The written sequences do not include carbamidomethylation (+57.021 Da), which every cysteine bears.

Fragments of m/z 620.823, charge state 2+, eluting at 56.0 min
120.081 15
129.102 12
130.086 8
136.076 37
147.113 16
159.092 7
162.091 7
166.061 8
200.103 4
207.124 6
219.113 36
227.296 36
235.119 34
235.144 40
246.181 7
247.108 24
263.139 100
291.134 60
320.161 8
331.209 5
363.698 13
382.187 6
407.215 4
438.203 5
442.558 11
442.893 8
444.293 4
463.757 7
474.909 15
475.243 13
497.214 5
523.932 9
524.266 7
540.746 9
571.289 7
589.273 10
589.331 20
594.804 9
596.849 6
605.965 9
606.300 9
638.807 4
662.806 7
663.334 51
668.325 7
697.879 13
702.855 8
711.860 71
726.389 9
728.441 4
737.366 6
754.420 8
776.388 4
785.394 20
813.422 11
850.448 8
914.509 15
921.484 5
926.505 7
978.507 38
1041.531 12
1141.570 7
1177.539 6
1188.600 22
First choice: VYGALM[Oxidation]WSLGK
Estimated probability: 99%
Also possible: n/a
Share of listed intensity explained: 31% | Cleavages seen: 6 of 10 | Stretches of unproven order: M6-G10
Peak assignments: 147.113 [y1+]; 737.366 [y6+]; 850.448 [y7+]; 921.484 [y8+]; 978.507 [y9+]; 1141.570 [y10+]; 571.289 [y10++]; 263.139 [b2+]; 320.161 [b3+]; 129.102 [y1-H2O+]; 130.086 [y1-NH3+]; 914.509 [y9-CH4SO+]; 235.144 [a2+]; 136.076 [imm(Y)]; 159.092 [imm(W)]

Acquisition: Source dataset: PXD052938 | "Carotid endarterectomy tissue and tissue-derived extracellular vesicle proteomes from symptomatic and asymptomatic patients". Species: Homo sapiens. Protease used: trypsin. Precursors were fragmented using HCD; instrument: Orbitrap Exploris 480.